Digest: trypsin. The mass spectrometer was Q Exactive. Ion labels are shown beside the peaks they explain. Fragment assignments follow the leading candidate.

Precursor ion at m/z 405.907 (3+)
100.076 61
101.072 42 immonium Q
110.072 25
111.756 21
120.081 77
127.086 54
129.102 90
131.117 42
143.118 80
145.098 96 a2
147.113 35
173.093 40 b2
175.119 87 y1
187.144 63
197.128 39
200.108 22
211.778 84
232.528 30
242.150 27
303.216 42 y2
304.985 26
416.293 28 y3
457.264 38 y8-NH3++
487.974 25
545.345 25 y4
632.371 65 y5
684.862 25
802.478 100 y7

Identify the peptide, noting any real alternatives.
{"ATLQGLSELKR": 0.99}

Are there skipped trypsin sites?
The number of missed sites is 1: after K10.

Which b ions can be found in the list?
b2.

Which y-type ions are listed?
y1, y2, y3, y4, y5 and y7.

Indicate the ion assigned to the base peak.
m/z 802.478, ion y7, the last 7 residues (GLSELKR), charge 1+.